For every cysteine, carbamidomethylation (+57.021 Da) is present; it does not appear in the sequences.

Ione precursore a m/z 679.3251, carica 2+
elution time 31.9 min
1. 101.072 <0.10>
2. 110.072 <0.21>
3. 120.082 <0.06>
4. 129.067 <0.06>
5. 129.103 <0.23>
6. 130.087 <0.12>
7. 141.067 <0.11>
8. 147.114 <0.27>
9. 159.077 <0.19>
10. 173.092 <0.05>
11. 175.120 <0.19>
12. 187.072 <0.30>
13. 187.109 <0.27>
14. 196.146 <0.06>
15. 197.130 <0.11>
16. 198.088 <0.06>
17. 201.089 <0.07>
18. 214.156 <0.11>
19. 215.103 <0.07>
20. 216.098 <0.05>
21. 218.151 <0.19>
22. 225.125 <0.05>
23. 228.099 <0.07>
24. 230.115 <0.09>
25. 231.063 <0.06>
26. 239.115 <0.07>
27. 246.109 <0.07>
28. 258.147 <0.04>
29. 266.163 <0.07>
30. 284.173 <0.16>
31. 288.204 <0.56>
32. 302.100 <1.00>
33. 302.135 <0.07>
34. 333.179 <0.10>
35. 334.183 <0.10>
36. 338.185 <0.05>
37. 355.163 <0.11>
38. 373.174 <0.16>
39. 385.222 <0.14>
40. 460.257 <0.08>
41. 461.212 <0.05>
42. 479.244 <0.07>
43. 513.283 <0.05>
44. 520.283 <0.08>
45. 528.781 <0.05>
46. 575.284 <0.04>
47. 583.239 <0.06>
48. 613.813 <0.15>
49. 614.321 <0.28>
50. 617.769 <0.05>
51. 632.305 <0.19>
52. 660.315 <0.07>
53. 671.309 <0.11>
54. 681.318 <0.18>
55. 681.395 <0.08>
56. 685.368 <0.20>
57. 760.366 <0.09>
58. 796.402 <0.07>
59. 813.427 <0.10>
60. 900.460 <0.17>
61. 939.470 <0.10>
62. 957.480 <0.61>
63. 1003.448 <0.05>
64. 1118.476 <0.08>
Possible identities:
- ADDVGSQATQTHK, probability 0.99
Modifications: none | Elemental formula: C54H88N18O23 | Theoretical neutral mass: 1356.6270 Da | Share of listed intensity explained: 56% | Bond coverage: 10 of 12 | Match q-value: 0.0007 | Neutral mass: 1356.636 Da | Termini: one end was not made by the enzyme | Residues whose order the peaks leave open: A1-D2, A8-T9
Fragment ions:
1. 101.072 <0.10> <Imm-Q>
2. 110.072 <0.21> <Imm-H>
3. 120.082 <0.06> <?>
4. 129.067 <0.06> <?>
5. 129.103 <0.23> <y1-H2O>
6. 130.087 <0.12> <y1-NH3>
7. 141.067 <0.11> <?>
8. 147.114 <0.27> <y1>
9. 159.077 <0.19> <a2>
10. 173.092 <0.05> <AT internal>
11. 175.120 <0.19> <?>
12. 187.072 <0.30> <b2>
13. 187.109 <0.27> <DV-CO internal>
14. 196.146 <0.06> <?>
15. 197.130 <0.11> <?>
16. 198.088 <0.06> <SQ-H2O internal>
17. 201.089 <0.07> <?>
18. 214.156 <0.11> <?>
19. 215.103 <0.07> <DV internal>
20. 216.098 <0.05> <SQ internal>
21. 218.151 <0.19> <?>
22. 225.125 <0.05> <?>
23. 228.099 <0.07> <?>
24. 230.115 <0.09> <TQ internal>
25. 231.063 <0.06> <DD internal>
26. 239.115 <0.07> <TH internal>
27. 246.109 <0.07> <?>
28. 258.147 <0.04> <?>
29. 266.163 <0.07> <y2-H2O>
30. 284.173 <0.16> <y2>
31. 288.204 <0.56> <?>
32. 302.100 <1.00> <b3>
33. 302.135 <0.07> <?>
34. 333.179 <0.10> <?>
35. 334.183 <0.10> <y6-H2O(2+)>
36. 338.185 <0.05> <?>
37. 355.163 <0.11> <?>
38. 373.174 <0.16> <?>
39. 385.222 <0.14> <y3>
40. 460.257 <0.08> <?>
41. 461.212 <0.05> <?>
42. 479.244 <0.07> <y9(2+)>
43. 513.283 <0.05> <y4>
44. 520.283 <0.08> <?>
45. 528.781 <0.05> <y10(2+)>
46. 575.284 <0.04> <?>
47. 583.239 <0.06> <?>
48. 613.813 <0.15> <?>
49. 614.321 <0.28> <?>
50. 617.769 <0.05> <?>
51. 632.305 <0.19> <?>
52. 660.315 <0.07> <?>
53. 671.309 <0.11> <?>
54. 681.318 <0.18> <?>
55. 681.395 <0.08> <?>
56. 685.368 <0.20> <y6>
57. 760.366 <0.09> <?>
58. 796.402 <0.07> <y7-NH3>
59. 813.427 <0.10> <y7>
60. 900.460 <0.17> <y8>
61. 939.470 <0.10> <y9-H2O>
62. 957.480 <0.61> <y9>
63. 1003.448 <0.05> <?>
64. 1118.476 <0.08> <?>

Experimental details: Biological source: Candida albicans. Conditions of this sample: material: isolated mitochondria; extract: FASP trypsin digest. enzyme=trypsin. For these measurements the instrument was LTQ Orbitrap Elite and fragmentation was done by HCD.